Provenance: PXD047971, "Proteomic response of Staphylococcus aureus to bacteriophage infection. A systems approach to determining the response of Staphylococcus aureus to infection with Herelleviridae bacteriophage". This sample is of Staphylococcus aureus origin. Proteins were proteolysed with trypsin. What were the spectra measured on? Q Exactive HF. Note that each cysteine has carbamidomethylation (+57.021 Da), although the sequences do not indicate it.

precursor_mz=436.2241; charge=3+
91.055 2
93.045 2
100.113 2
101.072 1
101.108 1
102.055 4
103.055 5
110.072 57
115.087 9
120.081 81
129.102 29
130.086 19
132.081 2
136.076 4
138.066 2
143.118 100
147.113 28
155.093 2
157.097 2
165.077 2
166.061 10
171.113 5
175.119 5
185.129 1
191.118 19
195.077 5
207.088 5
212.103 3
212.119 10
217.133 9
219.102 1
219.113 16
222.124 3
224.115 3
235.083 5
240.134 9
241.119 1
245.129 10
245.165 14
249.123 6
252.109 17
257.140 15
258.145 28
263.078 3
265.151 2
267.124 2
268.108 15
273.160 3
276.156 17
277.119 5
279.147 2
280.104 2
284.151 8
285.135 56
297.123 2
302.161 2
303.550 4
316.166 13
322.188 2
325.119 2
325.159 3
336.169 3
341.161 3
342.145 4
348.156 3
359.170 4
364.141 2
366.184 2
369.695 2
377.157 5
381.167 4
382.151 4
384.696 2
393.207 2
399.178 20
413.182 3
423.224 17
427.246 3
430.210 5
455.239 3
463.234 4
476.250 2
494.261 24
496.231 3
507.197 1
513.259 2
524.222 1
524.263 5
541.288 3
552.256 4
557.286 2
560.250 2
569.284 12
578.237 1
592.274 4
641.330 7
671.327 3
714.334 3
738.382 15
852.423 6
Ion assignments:
y1 +K	147.113
y2 +E	276.156
y3 +F	423.224
y3^2+	212.119
y4 +A	494.261
y5 +F	641.330
y6 +P	738.382
y6^2+	369.695
y7 +N	852.423
b2 +GI	171.113
b4 +FH	455.239
b5 +N	569.284
y1-18	129.102
y1-17	130.086
y2-18	258.145
y4-18	476.250
b5-17	552.256
b6-17^2+	325.159
a2	143.118
a4	427.246
a5	541.288
int. FA-28	191.118
int. NP	212.103
int. PF-28	217.133
int. FA	219.113
int. HN-28	224.115
int. PF	245.129
int. FE-28	249.123
int. HN	252.109
int. FH-28	257.140
int. FE	277.119
int. FH	285.135
int. PFA	316.166
int. AFE	348.156
int. NPF	359.170
int. FAF	366.184
int. FHN	399.178
int. NPFA	430.210
int. PFAF	463.234
int. FHNP	496.231
int. PFAFE	592.274
imm. K	101.108
imm. E	102.055
imm. H	110.072
imm. F	120.081
Likeliest peptide: GIFHNPFAFEK [0.99]
Calculated mass: 1305.6506 Da; Precursor error: -0.1 ppm; Bond coverage: 8 of 10; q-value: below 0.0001; Measured neutral mass: 1305.650 Da; Order not fixed by the main ion series: G1-I2, F3-H4